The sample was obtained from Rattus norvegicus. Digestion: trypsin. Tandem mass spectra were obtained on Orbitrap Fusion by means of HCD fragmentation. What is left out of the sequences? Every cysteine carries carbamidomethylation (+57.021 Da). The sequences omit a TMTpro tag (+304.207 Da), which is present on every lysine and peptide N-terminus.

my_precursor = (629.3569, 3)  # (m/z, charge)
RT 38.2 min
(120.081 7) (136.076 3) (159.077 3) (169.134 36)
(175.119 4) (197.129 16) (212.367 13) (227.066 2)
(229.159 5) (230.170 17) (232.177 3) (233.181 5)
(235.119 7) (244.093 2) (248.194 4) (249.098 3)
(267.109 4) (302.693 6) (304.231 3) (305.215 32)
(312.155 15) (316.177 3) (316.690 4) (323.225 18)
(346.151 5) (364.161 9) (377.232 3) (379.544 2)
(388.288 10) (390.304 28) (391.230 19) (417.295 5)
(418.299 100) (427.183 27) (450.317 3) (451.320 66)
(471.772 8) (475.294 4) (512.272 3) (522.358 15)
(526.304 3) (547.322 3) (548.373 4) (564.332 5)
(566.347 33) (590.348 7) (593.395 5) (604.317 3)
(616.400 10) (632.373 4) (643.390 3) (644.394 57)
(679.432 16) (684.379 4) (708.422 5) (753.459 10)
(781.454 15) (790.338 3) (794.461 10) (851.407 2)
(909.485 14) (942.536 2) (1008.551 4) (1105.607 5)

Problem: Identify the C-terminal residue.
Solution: K (lysine).

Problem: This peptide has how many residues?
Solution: Number of residues: 11.

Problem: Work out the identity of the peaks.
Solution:
451.32,y1
566.35,y2
679.43,y3
794.46,y4
909.49,y5
1008.55,y6
1105.61,y7
418.30,b1
644.39,b3
781.45,b4
391.23,b4++
604.32,b8++
390.30,a1
616.40,a3
753.46,a4
169.13,internal-PV-CO
197.13,internal-PV
235.12,internal-HP
249.10,internal-EH-H2O
267.11,internal-EH
312.16,internal-PVD
346.15,internal-PEH-H2O
364.16,internal-PEH
427.18,internal-PVDD
305.22,intact tag

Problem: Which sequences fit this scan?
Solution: LPEHPVDDIDK [99%]

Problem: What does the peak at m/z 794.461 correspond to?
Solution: The ion at m/z 794.461 is y4, corresponding to the last 4 residues (DIDK), charge 1+.

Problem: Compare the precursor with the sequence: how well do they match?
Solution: The theoretical value, m/z 629.3554, yields a relative error of +2.5 ppm.